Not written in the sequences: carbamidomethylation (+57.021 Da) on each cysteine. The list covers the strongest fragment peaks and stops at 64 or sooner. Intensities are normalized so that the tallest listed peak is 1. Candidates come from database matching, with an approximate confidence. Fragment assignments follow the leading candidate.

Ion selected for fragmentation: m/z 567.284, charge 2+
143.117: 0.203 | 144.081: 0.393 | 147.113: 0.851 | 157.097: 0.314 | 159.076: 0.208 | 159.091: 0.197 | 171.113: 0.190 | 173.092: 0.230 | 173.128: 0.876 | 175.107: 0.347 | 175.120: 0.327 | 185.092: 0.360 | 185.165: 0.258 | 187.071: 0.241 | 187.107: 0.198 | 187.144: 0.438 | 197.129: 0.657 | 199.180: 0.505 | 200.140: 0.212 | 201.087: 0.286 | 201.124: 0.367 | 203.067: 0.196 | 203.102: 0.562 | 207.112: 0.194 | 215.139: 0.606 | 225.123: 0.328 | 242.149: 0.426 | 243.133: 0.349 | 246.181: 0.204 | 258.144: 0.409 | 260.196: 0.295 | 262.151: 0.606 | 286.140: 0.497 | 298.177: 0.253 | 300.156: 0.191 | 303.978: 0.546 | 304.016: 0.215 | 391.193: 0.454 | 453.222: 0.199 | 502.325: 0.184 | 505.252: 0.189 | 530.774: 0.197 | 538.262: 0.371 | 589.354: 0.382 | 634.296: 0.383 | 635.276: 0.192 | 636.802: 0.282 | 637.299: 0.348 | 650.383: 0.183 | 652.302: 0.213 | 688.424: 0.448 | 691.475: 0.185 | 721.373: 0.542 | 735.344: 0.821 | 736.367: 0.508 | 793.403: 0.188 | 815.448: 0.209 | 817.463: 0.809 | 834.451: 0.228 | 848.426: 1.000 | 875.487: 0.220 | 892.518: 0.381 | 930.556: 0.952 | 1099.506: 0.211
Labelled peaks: 175.120 -> y1; 505.252 -> y4; 634.296 -> y5; 735.344 -> y6; 848.426 -> y7; 286.140 -> b3; 258.144 -> a3; 159.091 -> immonium W
Best candidate: DGILTEWSGR
Probability: 0.99
Modified residues: none
Monoisotopic mass: 1132.5513 Da
Share of listed intensity explained: 16%
From protein: Family with sequence similarity 91 member A1 (FAM91A1, A0AAA9TVP9)
Residues: 816-825
Precursor neutral mass: 1132.553 Da
Stretches of unproven order: D1-I3, W7-G9

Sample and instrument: The sample under study is from Bos taurus. Recorded for this sample: material: testes parenchyma. Protease for the digest: trypsin. Mass spectrometer: Q Exactive. Fragmentation method: HCD.